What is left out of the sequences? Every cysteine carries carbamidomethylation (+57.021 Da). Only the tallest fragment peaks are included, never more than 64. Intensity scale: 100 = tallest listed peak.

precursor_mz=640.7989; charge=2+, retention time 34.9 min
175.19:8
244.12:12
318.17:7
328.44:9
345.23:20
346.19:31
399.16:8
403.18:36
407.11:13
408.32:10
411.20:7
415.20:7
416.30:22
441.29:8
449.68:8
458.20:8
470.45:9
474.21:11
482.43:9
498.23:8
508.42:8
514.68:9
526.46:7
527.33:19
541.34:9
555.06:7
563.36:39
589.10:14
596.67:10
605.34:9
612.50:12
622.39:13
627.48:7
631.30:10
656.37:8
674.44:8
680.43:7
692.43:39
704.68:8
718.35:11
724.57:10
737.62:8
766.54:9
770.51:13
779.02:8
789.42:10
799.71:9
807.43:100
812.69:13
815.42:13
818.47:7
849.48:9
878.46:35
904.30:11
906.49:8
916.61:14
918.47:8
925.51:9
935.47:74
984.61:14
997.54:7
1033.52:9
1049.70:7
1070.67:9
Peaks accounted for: 175.19: y1; 318.17: a3; 345.23: y3; 346.19: b3; 403.18: b4; 416.30: y4; 474.21: b5; 563.36: y5; 692.43: y6; 718.35: b7; 789.42: y7-H2O; 807.43: y7; 878.46: y8; 918.47: y9-NH3 or b9-H2O; 935.47: y9
Likeliest peptide: [-17.0265]-QAYGADEFAGLR
How sure: very high
Competing matches: none close
Modified residues: cyclisation to pyroglutamate on the N-terminus; Molecular formula: C57H81N15O19; Error: -0.1 ppm; Explained intensity: 49%; Bond coverage: 8 of 11; Order not fixed by the main ion series: Q1-Y3, G10-L11

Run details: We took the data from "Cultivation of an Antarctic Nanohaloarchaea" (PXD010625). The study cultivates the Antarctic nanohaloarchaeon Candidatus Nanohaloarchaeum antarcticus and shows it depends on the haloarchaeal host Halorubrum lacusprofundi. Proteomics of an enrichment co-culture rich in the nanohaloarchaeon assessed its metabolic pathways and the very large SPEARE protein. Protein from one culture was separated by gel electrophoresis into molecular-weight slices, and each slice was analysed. Sample details: run type: fraction series; organism: Candidatus Nanohaloarchaeum antarcticus with Halorubrum lacusprofundi (enrichment co-culture); material: cells (whole cell protein extract); extract: SDS-PAGE gel slice, in-gel trypsin digest; fraction: gel slice below 52 kDa. Proteolysis was carried out with trypsin. Spectra from Orbitrap Fusion Lumos. Expect fragment mass errors of up to 0.5 m/z.